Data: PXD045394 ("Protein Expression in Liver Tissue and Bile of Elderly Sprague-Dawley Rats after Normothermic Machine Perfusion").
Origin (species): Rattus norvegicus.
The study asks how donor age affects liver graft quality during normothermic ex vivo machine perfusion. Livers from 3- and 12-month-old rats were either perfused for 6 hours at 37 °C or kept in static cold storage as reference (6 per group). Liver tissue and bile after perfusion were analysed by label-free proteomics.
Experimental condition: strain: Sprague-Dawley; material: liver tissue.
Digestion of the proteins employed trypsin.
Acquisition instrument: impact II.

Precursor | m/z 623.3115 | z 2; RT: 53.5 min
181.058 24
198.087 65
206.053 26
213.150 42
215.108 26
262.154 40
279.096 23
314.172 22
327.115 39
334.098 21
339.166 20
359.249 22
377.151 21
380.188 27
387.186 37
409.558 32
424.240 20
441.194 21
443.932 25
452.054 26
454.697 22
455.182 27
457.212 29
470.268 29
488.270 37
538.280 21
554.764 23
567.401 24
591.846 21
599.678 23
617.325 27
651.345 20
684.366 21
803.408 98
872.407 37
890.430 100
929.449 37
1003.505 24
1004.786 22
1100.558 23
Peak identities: 617.325: y5+ | 803.408: y6+ | 890.430: y7+ | 1003.505: y8+ | 470.268: y4-H2O+ | 1100.558: y9-NH3+ | 339.166: b3-NH3+ | 314.172: int EIA
Candidate sequences:
1. QNLSWEEIAR (fairly high)
Calculated mass: 1244.6149 Da; Matched intensity: 28%; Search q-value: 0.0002; Neutral mass: 1244.608 Da; Residues whose order the peaks leave open: Q1-N2, E6-R10